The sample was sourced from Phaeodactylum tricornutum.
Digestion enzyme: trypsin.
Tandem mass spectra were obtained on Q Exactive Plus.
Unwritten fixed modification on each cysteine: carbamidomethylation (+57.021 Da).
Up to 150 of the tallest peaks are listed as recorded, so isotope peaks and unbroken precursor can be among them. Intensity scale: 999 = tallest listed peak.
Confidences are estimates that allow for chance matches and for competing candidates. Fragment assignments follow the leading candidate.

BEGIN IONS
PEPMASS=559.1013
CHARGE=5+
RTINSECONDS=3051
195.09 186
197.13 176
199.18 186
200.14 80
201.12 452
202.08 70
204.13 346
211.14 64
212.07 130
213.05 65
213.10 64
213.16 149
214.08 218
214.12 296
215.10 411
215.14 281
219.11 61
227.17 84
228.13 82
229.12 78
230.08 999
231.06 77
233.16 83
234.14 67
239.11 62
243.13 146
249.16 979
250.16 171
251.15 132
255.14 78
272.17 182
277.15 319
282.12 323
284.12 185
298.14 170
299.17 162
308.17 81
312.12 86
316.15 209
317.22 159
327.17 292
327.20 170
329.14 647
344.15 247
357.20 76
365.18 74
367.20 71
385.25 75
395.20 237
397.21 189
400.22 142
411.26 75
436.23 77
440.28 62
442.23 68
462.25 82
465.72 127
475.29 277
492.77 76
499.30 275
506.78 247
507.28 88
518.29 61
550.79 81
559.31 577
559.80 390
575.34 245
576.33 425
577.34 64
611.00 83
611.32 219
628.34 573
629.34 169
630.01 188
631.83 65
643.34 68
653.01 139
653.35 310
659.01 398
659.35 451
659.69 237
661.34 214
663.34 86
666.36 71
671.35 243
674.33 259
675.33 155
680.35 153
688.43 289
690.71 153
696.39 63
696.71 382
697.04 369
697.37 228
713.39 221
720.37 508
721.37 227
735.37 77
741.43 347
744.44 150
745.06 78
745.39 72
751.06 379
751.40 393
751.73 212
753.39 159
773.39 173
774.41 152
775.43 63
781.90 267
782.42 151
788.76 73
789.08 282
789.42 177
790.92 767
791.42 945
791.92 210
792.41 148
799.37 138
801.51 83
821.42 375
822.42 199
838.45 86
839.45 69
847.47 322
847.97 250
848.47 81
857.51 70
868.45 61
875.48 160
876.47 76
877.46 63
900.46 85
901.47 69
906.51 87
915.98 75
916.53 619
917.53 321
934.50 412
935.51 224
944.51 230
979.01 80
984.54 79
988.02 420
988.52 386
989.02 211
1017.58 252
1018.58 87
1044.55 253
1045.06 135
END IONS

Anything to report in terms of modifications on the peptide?
No, there is none to report.

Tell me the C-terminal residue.
Lysine, symbol K.

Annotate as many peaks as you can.
201.12: y4-NH3 2+, 204.13: y2, 215.10: b2, 282.12: int. SGH, 308.17: int. GHL, 312.12: b3-NH3, 317.22: y3, 327.20: int. NVL, 329.14: b3, 357.20: y7 2+, 395.20: int. LSGH, 442.23: int. DNVL, 475.29: y5, 492.77: y10 2+, 576.33: y6, 577.34: y6 isotope, 611.00: y17 3+, 630.01: y18 3+, 659.01: y19 3+, 659.35: y19 3+ isotope, 659.69: y19 3+ 2nd isotope, 696.71: y20 3+, 697.04: y20 3+ isotope, 697.37: y20 3+ 2nd isotope, 713.39: y7, 751.06: y21 3+, 751.40: y21 3+ isotope, 751.73: y21 3+ 2nd isotope, 788.76: y22 3+, 790.92: y15 2+, 791.42: y15 2+ isotope, 791.92: y15 2+ 2nd isotope, 847.47: y16 2+, 847.97: y16 2+ isotope, 848.47: y16 2+ 2nd isotope, 915.98: y17 2+, 944.51: y18 2+, 979.01: y19-H2O 2+, 984.54: y10, 988.02: y19 2+, 988.52: y19 2+ isotope, 989.02: y19 2+ 2nd isotope, 1044.55: y20 2+, 1045.06: y20 2+ isotope

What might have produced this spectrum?
1) VDNVLYLSGHLPLRDDGTLHTGTLGK - firm
Likely co-fragmented peptide: VTDLLLDTVK (2+, m/z 558.83): 316.15: b3, 462.25: y4, 575.34: y5, 688.43: y6, 801.51: y7, 916.53: y8, 1017.58: y9